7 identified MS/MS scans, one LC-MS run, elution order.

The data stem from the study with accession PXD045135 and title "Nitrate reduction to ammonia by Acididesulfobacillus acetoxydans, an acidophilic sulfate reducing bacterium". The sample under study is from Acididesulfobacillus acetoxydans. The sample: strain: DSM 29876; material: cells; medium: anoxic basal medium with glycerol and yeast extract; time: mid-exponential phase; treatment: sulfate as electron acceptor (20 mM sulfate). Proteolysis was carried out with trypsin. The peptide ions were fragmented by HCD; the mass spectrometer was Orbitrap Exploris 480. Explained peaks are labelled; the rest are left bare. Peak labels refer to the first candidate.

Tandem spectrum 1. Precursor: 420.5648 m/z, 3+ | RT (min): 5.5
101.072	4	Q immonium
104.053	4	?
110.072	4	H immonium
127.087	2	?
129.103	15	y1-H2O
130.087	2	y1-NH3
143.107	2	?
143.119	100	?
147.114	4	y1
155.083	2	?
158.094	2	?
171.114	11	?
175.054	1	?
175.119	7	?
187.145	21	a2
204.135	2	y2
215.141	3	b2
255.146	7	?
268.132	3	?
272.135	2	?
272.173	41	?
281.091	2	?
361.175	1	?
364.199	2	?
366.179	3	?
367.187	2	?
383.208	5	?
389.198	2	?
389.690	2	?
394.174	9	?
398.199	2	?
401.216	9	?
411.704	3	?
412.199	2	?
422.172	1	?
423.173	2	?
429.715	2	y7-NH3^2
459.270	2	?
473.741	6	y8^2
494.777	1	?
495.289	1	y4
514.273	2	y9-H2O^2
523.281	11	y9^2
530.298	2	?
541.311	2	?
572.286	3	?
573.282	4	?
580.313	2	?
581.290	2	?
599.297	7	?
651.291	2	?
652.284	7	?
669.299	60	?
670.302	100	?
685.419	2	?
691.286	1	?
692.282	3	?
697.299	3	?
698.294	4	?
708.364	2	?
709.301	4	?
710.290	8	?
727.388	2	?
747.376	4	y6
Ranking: {"TIVAQHDKYGK": 0.90}
PTMs: none
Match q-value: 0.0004
Protein's organism: Acididesulfobacillus acetoxydans

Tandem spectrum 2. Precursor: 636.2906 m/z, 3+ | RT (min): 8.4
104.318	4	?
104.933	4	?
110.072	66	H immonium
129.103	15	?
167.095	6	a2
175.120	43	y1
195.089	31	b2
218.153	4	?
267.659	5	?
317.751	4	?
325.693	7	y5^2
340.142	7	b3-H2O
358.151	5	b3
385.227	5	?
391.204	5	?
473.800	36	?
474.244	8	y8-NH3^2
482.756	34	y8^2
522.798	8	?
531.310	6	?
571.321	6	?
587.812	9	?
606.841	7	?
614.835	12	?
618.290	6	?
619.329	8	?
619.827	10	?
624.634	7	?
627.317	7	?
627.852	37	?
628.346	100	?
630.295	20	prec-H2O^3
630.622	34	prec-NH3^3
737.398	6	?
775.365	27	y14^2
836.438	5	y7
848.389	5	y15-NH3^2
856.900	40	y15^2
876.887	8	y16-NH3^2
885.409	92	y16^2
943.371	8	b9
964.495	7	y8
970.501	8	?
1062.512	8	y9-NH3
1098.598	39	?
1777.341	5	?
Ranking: {"HGYGNNGQDQGEGVRYR": 0.90}
PTMs: none
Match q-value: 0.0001
Protein's organism: Acididesulfobacillus acetoxydans

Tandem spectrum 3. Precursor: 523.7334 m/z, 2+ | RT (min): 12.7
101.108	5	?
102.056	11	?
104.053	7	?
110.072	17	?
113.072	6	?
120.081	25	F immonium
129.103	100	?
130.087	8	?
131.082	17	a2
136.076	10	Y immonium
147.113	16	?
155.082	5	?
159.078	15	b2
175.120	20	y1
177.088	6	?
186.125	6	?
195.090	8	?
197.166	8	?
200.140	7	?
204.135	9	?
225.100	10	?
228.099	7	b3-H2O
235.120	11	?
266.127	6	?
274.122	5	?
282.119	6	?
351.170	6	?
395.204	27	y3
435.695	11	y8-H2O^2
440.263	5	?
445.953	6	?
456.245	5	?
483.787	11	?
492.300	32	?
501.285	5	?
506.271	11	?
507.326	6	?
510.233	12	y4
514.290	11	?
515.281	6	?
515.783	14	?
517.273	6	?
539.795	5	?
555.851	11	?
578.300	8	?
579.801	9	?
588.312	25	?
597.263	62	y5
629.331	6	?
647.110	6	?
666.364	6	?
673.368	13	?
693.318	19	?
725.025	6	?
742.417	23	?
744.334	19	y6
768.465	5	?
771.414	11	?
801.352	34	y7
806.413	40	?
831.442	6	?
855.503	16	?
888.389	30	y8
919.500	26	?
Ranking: {"ASSGFSDYGR": 0.99}
PTMs: none
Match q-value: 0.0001
Protein's organism: Acididesulfobacillus acetoxydans
Likely co-fragmented peptide: KLIDNLM(ox)GK/2 at m/z 524.30, with 147.113 [y1], 204.135 [y2], 351.170 [y3], 578.300 [y5], 806.413 [y7], 919.500 [y8]

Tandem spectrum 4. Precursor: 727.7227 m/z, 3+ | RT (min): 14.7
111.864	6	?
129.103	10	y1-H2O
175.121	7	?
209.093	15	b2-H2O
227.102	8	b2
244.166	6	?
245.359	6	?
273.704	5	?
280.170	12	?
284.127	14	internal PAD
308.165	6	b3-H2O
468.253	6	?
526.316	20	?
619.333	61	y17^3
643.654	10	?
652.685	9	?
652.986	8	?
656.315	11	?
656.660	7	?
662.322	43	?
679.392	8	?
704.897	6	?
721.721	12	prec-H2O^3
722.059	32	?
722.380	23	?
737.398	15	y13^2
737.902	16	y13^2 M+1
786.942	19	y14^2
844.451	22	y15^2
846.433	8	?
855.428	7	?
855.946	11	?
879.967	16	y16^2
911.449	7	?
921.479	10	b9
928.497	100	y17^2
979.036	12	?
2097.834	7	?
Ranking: {"EPVPADVGREPLSTEKETVK": 0.90}
PTMs: none
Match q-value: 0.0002

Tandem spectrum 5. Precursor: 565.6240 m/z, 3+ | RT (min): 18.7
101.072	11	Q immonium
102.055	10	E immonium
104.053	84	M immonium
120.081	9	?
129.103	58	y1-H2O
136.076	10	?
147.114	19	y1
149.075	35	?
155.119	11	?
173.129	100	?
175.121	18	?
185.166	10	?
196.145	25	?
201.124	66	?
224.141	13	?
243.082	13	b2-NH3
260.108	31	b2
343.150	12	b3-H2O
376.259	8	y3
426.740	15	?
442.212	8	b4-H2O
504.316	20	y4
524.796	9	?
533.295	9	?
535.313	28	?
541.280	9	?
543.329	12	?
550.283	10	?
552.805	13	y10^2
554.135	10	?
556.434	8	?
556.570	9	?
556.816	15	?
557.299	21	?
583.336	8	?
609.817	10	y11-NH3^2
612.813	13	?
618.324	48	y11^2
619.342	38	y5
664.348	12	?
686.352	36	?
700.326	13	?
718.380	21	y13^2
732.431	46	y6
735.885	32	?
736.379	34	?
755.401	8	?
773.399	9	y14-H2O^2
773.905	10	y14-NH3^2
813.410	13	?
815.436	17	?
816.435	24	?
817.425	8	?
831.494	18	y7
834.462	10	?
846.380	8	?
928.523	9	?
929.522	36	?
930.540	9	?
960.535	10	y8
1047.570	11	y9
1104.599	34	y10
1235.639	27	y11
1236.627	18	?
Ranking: {"MQTVMGSEVLDQKTK": 0.99}
PTMs: none
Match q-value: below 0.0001
Protein's organism: Acididesulfobacillus acetoxydans

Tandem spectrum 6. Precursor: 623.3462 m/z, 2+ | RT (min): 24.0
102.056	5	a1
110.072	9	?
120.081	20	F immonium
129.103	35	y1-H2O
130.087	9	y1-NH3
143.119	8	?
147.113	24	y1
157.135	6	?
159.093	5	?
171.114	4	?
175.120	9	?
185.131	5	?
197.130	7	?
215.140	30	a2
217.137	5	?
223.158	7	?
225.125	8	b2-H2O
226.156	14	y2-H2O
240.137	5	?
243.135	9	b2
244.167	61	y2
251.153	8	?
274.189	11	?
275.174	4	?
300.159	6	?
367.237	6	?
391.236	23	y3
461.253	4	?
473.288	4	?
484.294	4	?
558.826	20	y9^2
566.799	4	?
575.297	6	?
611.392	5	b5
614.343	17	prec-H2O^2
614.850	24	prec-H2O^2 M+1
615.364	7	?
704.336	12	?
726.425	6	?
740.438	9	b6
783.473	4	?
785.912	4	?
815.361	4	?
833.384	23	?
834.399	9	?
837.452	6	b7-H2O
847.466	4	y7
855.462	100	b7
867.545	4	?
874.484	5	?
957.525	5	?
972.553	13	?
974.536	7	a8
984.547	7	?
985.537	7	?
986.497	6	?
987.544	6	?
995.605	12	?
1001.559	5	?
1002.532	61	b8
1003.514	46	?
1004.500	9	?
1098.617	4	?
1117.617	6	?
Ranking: {"EIRVIEDFPK": 0.99}
PTMs: none
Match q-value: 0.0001
Protein's organism: Acididesulfobacillus acetoxydans
Likely co-fragmented peptide: ELGLEENWQK/2 at m/z 623.31, with 275.174 [y2], 300.159 [b3], 461.253 [y3], 575.297 [y4], 704.336 [y5], 833.384 [y6]

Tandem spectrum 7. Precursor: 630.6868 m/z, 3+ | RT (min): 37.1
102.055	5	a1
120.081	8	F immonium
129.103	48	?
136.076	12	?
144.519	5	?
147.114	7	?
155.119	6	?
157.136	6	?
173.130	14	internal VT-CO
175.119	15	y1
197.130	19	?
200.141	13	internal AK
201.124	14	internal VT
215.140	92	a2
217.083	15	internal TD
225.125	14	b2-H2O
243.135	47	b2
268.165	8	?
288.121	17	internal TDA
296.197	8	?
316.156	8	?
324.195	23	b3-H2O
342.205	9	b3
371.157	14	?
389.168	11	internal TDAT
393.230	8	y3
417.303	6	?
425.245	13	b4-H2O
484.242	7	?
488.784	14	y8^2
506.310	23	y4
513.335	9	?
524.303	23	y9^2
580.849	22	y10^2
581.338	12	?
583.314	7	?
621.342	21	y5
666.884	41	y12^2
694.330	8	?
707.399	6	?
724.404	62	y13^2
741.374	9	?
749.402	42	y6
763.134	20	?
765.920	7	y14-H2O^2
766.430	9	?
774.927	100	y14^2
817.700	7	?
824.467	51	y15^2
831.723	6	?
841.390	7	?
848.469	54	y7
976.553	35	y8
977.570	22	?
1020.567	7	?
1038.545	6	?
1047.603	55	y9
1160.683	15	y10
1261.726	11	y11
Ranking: {"ELVTDATIAKVQDIFAR": 0.99}
PTMs: none
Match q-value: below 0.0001
Protein's organism: Acididesulfobacillus acetoxydans